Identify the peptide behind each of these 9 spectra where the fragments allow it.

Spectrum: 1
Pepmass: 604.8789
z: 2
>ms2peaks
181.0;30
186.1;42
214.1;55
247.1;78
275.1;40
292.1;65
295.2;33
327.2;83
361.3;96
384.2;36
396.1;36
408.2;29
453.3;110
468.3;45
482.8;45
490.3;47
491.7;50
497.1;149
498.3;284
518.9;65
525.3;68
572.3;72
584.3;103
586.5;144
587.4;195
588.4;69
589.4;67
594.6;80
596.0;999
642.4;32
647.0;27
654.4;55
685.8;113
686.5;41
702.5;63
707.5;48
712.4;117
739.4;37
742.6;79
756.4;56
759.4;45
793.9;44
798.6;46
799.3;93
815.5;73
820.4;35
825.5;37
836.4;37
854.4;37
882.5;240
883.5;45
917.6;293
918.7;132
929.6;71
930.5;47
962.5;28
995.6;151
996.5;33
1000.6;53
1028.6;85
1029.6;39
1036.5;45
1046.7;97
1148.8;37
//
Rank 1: R[+6.0201]EPLSLINVR[+6.0201] (prob. 99%)
Modifications: a heavy SILAC label on R1 and a heavy SILAC label on R10
Matched intensity: 42%
Bond coverage: 8 of 9
Taxon: Homo sapiens
Annotated peaks:
y1	181.0
b2-NH3	275.1
b2	292.1
a3	361.3
y4-NH3	490.3
b5-NH3	572.3
b5	589.4
precursor-H2O²⁺	596.0
b6	702.5
y6	707.5
b7	815.5
y8	917.6
y8 isotope	918.7
b8	929.6
b8 isotope	930.5
a9	1000.6
b9	1028.6
y9	1046.7

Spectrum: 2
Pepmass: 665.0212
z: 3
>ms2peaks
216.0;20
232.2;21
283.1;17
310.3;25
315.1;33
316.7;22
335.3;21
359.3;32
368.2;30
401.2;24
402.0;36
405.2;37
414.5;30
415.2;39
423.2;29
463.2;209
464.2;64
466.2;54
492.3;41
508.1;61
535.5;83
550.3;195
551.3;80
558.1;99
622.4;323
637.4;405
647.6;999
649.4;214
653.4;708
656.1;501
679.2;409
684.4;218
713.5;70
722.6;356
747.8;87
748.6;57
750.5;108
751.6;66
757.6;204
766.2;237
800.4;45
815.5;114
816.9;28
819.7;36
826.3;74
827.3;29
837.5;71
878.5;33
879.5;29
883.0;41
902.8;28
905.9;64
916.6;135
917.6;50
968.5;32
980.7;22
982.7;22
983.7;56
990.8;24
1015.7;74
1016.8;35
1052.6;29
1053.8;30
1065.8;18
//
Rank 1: R[+6.0201]PPGPTTSPASTSLSSPGQR[+6.0201] (prob. 90%)
Modifications: a heavy SILAC label on R1 and a heavy SILAC label on R20
Matched intensity: 36%
Bond coverage: 8 of 19
Taxon: Homo sapiens
Annotated peaks:
b4	414.5
y4	463.2
y4 isotope	464.2
y5	550.3
y5 isotope	551.3
b13²⁺	622.4
y6	637.4
b14²⁺	679.2
b15²⁺	722.6
y7	750.5
y7 isotope	751.6
b16²⁺	766.2
b8	800.4
y8	837.5
b10	968.5

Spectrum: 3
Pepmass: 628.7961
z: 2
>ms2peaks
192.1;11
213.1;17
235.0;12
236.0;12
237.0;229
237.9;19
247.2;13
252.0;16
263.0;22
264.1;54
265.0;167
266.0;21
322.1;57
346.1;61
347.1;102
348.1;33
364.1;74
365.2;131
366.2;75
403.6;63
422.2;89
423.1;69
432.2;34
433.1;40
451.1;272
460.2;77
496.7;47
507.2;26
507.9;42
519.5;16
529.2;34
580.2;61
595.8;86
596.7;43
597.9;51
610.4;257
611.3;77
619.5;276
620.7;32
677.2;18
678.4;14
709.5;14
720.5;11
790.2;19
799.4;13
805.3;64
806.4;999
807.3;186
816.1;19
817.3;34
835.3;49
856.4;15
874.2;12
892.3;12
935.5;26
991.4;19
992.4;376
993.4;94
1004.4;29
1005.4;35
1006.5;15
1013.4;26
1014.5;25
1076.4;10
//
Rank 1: TYGEPESAGPSR[+6.0201] (prob. 99%)
Modifications: a heavy SILAC label on R12
Matched intensity: 67%
Bond coverage: 6 of 11
Taxon: Homo sapiens
Annotated peaks:
a2	237.0
b2	265.0
b3	322.1
y3-H2O	347.1
y3	365.2
y8²⁺	403.6
y4	422.2
b4-H2O	433.1
b4	451.1
y10²⁺	496.7
y6	580.2
precursor-H2O²⁺	619.5
b6	677.2
y8	806.4
y8 isotope	807.3
b8-H2O	817.3
b8	835.3
b9	892.3
y9	935.5
y10	992.4
y10 isotope	993.4

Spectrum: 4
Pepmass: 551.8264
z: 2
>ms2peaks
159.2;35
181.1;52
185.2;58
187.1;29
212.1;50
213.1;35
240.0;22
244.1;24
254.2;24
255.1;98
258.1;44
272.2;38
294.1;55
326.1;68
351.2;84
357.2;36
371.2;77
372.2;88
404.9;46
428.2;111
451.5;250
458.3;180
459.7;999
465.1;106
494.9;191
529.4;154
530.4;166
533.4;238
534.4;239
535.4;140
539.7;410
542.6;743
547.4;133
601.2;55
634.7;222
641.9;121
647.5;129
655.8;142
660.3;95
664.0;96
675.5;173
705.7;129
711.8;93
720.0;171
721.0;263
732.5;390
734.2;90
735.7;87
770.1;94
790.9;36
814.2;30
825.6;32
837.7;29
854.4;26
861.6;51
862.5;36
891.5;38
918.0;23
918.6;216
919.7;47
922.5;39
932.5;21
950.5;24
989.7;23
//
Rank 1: LAWGQPVGLR[+6.0201] (prob. 99%)
Modifications: a heavy SILAC label on R10
Matched intensity: 44%
Bond coverage: 8 of 9
Taxon: Homo sapiens
Annotated peaks:
Imm-W	159.2
y1	181.1
b2	185.2
y2	294.1
y3	351.2
b3	371.2
b4	428.2
y8²⁺	459.7
y5-H2O	529.4
y5-NH3	530.4
precursor-H2O²⁺	542.6
y5	547.4
y6	675.5
y7	732.5
y8	918.6
y8 isotope	919.7
b9	922.5
y9	989.7

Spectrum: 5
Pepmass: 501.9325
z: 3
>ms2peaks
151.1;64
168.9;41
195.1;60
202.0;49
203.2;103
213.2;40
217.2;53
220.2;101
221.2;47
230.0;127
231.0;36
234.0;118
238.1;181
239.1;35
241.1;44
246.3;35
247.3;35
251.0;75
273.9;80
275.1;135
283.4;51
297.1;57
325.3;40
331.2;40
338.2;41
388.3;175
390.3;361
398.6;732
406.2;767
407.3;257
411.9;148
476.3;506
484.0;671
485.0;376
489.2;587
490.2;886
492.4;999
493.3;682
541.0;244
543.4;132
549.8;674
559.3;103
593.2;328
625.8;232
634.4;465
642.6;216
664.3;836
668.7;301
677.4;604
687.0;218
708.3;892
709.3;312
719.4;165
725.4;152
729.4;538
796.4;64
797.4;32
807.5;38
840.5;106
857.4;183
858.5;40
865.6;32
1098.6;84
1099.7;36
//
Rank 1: AR[+6.0201]EETDK[+4.0251]EEPASK[+4.0251] (prob. 99%)
Modifications: a heavy SILAC label on R2, a SILAC label on K7 and a SILAC label on K13
Matched intensity: 45%
Bond coverage: 7 of 12
Taxon: Homo sapiens
Annotated peaks:
y1	151.1
y2-H2O	220.2
b2	234.0
y2	238.1
b5²⁺	297.1
y4-H2O	388.3
y7²⁺	398.6
y4	406.2
y4 isotope	407.3
b7-H2O²⁺	411.9
b8-H2O²⁺	476.3
b9²⁺	549.8
b5	593.2
y6	664.3
b12²⁺	677.4
b6	708.3
b6 isotope	709.3
y7	796.4
y7 isotope	797.4
b7	840.5
b9	1098.6
b9 isotope	1099.7

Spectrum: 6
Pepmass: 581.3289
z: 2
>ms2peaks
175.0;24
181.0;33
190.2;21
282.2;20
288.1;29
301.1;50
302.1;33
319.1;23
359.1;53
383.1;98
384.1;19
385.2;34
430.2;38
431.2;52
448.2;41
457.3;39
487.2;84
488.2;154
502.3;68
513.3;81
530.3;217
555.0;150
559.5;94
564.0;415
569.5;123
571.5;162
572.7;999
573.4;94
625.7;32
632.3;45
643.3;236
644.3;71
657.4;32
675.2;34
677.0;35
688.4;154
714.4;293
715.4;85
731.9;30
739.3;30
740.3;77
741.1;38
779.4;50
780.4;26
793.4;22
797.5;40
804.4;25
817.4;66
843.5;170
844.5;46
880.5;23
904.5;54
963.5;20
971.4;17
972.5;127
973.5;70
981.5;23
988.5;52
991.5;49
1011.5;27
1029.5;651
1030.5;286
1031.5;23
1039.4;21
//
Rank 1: K[+4.0251]GEEALFTTR[+6.0201] (prob. 99%)
Modifications: a SILAC label on K1 and a heavy SILAC label on R10
Matched intensity: 65%
Bond coverage: 9 of 9
Taxon: Homo sapiens
Annotated peaks:
y1	181.0
b2	190.2
y2	282.2
b3-H2O	301.1
b3	319.1
y3	383.1
y3 isotope	384.1
b4-H2O	430.2
b4-NH3	431.2
b4	448.2
y8²⁺	487.2
b5-NH3	502.3
y4-NH3	513.3
y4	530.3
precursor-H2O²⁺	572.7
b6	632.3
y5	643.3
y5 isotope	644.3
y6	714.4
y6 isotope	715.4
b7	779.4
b7 isotope	780.4
y7	843.5
y7 isotope	844.5
b8	880.5
b9-H2O	963.5
y8	972.5
y8 isotope	973.5
b9	981.5
y9-H2O	1011.5
y9	1029.5
y9 isotope	1030.5

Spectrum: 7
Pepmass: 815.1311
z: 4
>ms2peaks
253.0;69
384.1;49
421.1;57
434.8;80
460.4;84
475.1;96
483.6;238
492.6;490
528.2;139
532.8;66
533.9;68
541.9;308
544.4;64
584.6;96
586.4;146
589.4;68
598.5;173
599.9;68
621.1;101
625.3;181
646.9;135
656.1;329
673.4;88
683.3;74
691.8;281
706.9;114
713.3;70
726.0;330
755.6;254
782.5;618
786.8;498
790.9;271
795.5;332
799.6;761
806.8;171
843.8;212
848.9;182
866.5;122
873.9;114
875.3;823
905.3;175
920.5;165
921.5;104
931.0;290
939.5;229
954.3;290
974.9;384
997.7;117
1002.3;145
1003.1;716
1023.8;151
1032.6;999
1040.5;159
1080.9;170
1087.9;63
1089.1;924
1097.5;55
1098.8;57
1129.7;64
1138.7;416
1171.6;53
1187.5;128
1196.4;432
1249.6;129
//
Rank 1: DHMVTM[+15.9949]HDVLDAQWLYDNHK[+4.0251]DESYLR[+6.0201] (prob. 70%); alternatively DHM[+15.9949]VTMHDVLDAQWLYDNHK[+4.0251]DESYLR[+6.0201] (prob. 30%)
Positional isomers that this scan does not fully resolve.
Taxon: Homo sapiens
Annotated peaks, taking the likeliest candidate:
b2	253.0
b3	384.1
b7²⁺	434.8
b8²⁺	492.6
b9²⁺	541.9
y4	544.4
y9²⁺	586.4
b10²⁺	598.5
b11²⁺	656.1
y5	673.4
b12²⁺	691.8
b6-H2O	713.3
b13²⁺	755.6
y13²⁺	875.3
y7	920.5
y7 isotope	921.5
y15²⁺	974.9
y8-NH3	1040.5
y9	1171.6

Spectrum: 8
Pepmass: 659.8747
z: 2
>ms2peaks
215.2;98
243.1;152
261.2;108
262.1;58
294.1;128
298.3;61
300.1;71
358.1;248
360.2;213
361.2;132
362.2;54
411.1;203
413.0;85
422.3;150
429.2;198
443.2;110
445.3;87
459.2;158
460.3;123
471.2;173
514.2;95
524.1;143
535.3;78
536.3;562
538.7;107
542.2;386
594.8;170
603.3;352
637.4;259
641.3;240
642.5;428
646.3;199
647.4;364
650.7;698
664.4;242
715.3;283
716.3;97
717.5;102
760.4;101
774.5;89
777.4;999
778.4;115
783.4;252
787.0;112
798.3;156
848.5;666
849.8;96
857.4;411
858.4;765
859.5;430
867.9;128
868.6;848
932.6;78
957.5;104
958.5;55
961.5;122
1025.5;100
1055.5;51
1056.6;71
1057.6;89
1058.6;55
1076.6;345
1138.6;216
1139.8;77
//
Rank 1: IEDLALQNQIR[+6.0201] (prob. 99%)
Modifications: a heavy SILAC label on R11
Matched intensity: 51%
Bond coverage: 10 of 10
Taxon: Homo sapiens
Annotated peaks:
a2	215.2
b2	243.1
y2	294.1
b3	358.1
y3	422.3
a4	443.2
b4	471.2
a5	514.2
y4	536.3
y9²⁺	538.7
b5	542.2
y10²⁺	603.3
b6-H2O	637.4
y5-NH3	647.4
precursor-H2O²⁺	650.7
y5	664.4
y6-NH3	760.4
y6	777.4
y6 isotope	778.4
b7	783.4
y7	848.5
y8	961.5
b9	1025.5
y9	1076.6
b10	1138.6
b10 isotope	1139.8

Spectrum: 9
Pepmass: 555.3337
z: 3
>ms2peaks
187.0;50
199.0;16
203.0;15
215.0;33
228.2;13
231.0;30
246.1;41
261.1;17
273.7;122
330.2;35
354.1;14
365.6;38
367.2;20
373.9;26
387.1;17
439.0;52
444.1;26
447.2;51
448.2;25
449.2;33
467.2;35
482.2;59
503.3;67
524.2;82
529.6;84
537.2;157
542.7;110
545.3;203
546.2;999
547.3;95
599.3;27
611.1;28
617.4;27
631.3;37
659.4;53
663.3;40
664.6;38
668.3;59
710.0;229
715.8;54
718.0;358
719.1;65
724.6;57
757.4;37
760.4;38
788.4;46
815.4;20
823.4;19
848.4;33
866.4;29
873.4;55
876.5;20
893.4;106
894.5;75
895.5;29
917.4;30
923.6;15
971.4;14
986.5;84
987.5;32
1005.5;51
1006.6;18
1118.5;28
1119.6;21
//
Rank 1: LK[+4.0251]PQYLEELPGQLK[+4.0251] (prob. 99%)
Modifications: a SILAC label on K2 and a SILAC label on K14
Matched intensity: 43%
Bond coverage: 7 of 13
Taxon: Homo sapiens
Annotated peaks:
y5²⁺	273.7
b7²⁺	439.0
y4	449.2
b8²⁺	503.3
y5	546.2
y5 isotope	547.3
b5-NH3	617.4
y6	659.4
y12²⁺	710.0
b13²⁺	757.4
y7	788.4
b7	876.5
y8	917.4
b8	1005.5
b8 isotope	1006.6
b9	1118.5
b9 isotope	1119.6

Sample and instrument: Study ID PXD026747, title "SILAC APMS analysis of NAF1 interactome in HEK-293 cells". Organism: Homo sapiens. The proteins had been digested by trypsin. The experiment used LTQ Orbitrap Elite as its mass spectrometer. Fragment m/z values are accurate only to about 0.5.